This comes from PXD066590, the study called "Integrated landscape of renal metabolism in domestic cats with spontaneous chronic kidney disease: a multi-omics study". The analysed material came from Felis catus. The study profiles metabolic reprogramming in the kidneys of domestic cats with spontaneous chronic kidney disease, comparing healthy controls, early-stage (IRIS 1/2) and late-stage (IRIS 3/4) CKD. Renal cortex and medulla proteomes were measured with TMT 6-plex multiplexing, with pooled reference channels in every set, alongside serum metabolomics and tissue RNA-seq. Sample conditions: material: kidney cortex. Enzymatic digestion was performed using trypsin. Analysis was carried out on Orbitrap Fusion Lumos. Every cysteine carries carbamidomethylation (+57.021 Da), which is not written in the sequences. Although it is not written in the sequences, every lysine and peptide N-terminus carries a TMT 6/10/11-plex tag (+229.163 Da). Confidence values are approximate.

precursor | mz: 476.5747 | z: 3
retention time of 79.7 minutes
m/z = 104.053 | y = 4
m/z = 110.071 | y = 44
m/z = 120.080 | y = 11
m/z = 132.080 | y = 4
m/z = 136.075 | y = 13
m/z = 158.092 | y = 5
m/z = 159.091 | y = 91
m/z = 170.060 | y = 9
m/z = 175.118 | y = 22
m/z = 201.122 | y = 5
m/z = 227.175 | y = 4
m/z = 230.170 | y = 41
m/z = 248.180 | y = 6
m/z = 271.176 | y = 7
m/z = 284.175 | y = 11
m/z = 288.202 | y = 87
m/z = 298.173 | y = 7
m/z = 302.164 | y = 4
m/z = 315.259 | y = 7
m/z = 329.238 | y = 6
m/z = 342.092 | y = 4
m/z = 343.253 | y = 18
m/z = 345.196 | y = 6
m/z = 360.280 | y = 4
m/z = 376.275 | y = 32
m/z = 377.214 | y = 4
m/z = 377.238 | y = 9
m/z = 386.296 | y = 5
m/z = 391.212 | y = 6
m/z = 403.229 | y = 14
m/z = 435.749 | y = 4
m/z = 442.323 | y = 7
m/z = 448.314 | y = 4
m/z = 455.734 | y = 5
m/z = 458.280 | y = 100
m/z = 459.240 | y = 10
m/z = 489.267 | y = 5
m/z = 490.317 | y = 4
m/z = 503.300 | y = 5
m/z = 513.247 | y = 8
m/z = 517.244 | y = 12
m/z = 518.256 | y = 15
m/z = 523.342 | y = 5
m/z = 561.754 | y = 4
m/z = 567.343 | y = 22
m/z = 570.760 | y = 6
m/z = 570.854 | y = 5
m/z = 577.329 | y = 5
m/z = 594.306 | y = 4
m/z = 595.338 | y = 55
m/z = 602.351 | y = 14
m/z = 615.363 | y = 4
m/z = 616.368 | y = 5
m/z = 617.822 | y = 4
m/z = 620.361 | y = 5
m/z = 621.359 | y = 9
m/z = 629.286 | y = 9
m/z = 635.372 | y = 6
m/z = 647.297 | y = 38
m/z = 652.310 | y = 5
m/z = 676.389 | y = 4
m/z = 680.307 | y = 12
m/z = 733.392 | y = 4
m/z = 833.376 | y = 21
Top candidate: LDHWEDDLR
ID confidence: near certain, 99%
Modified residues: only the fixed ones | Molecular formula: C60[13C]4H95N16[15N]O20 | Calculated mass: 1426.7044 Da | Precursor mass error: -1.5 ppm | Share of listed intensity explained: 70% | Cleavages seen: 8 of 8 | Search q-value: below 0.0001 | Source protein: LPS responsive beige-like anchor protein (LRBA, A0ABI7YHW0) | Position in protein: 1984-1992 | Order taken from the database: none
Peak annotations:
m/z = 104.053 | y = 4 | label = ?
m/z = 110.071 | y = 44 | label = imm H
m/z = 120.080 | y = 11 | label = ?
m/z = 132.080 | y = 4 | label = ?
m/z = 136.075 | y = 13 | label = ?
m/z = 158.092 | y = 5 | label = y1-17
m/z = 159.091 | y = 91 | label = imm W
m/z = 170.060 | y = 9 | label = ?
m/z = 175.118 | y = 22 | label = y1
m/z = 201.122 | y = 5 | label = ?
m/z = 227.175 | y = 4 | label = ?
m/z = 230.170 | y = 41 | label = tag ion
m/z = 248.180 | y = 6 | label = ?
m/z = 271.176 | y = 7 | label = y2-17
m/z = 284.175 | y = 11 | label = ?
m/z = 288.202 | y = 87 | label = y2
m/z = 298.173 | y = 7 | label = b3^2
m/z = 302.164 | y = 4 | label = ?
m/z = 315.259 | y = 7 | label = a1
m/z = 329.238 | y = 6 | label = ?
m/z = 342.092 | y = 4 | label = ?
m/z = 343.253 | y = 18 | label = b1
m/z = 345.196 | y = 6 | label = ?
m/z = 360.280 | y = 4 | label = ?
m/z = 376.275 | y = 32 | label = ?
m/z = 377.214 | y = 4 | label = ?
m/z = 377.238 | y = 9 | label = ?
m/z = 386.296 | y = 5 | label = ?
m/z = 391.212 | y = 6 | label = b4^2
m/z = 403.229 | y = 14 | label = y3
m/z = 435.749 | y = 4 | label = ?
m/z = 442.323 | y = 7 | label = ?
m/z = 448.314 | y = 4 | label = ?
m/z = 455.734 | y = 5 | label = b5^2
m/z = 458.280 | y = 100 | label = b2
m/z = 459.240 | y = 10 | label = ?
m/z = 489.267 | y = 5 | label = ?
m/z = 490.317 | y = 4 | label = ?
m/z = 503.300 | y = 5 | label = ?
m/z = 513.247 | y = 8 | label = b6^2
m/z = 517.244 | y = 12 | label = ?
m/z = 518.256 | y = 15 | label = y4
m/z = 523.342 | y = 5 | label = ?
m/z = 561.754 | y = 4 | label = b7-18^2
m/z = 567.343 | y = 22 | label = a3
m/z = 570.760 | y = 6 | label = b7^2
m/z = 570.854 | y = 5 | label = ?
m/z = 577.329 | y = 5 | label = b3-18
m/z = 594.306 | y = 4 | label = ?
m/z = 595.338 | y = 55 | label = b3
m/z = 602.351 | y = 14 | label = ?
m/z = 615.363 | y = 4 | label = ?
m/z = 616.368 | y = 5 | label = ?
m/z = 617.822 | y = 4 | label = ?
m/z = 620.361 | y = 5 | label = ?
m/z = 621.359 | y = 9 | label = ?
m/z = 629.286 | y = 9 | label = y5-18
m/z = 635.372 | y = 6 | label = ?
m/z = 647.297 | y = 38 | label = y5
m/z = 652.310 | y = 5 | label = ?
m/z = 676.389 | y = 4 | label = ?
m/z = 680.307 | y = 12 | label = ?
m/z = 733.392 | y = 4 | label = ?
m/z = 833.376 | y = 21 | label = y6